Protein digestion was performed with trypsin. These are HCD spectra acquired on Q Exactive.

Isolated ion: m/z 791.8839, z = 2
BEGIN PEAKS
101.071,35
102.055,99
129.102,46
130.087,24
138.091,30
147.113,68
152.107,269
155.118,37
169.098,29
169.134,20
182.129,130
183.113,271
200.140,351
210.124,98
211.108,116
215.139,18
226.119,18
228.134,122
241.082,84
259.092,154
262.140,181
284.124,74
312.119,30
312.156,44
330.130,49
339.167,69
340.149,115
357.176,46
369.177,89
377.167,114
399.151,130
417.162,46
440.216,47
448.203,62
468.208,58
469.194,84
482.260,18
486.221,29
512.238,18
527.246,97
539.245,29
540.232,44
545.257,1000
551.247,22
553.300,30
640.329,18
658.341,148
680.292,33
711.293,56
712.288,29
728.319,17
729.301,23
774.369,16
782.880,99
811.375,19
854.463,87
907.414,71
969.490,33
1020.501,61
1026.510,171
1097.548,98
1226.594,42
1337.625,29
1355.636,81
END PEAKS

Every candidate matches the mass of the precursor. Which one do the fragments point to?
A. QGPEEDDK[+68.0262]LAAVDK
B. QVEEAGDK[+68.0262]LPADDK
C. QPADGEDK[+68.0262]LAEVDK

Result: B, QVEEAGDK[+68.0262]LPADDK.

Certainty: 99%
Peak assignments:
y1: 147.11
y2: 262.14
y3: 377.17
y4: 448.20
y5: 545.26
y6: 658.34
y7: 854.46
y8: 969.49
y9: 1026.51
y10: 1097.55
y11: 1226.59
y12: 1355.64
b2: 228.13
b3: 357.18
b4: 486.22
b7: 729.30
y1-H2O: 129.10
y1-NH3: 130.09
y5-H2O: 527.25
y6-H2O: 640.33
y12-H2O: 1337.63
b2-H2O: 210.12
b2-NH3: 211.11
b3-H2O: 339.17
b3-NH3: 340.15
b4-H2O: 468.21
b4-NH3: 469.19
b5-H2O: 539.25
b5-NH3: 540.23
b7-H2O: 711.29
b8-H2O: 907.41
b9-H2O: 1020.50
a1: 101.07
a2: 200.14
precursor-H2O 2+: 782.88
int PA: 169.10
int EE-H2O: 241.08
int EE: 259.09
int PAD: 284.12
int EEA-H2O: 312.12
int DK[+68.0262]: 312.16
int EEA: 330.13
int GDK[+68.0262]: 369.18
int PADD: 399.15
int AGDK[+68.0262]: 440.22
int GDK[+68.0262]L: 482.26
imm(E): 102.06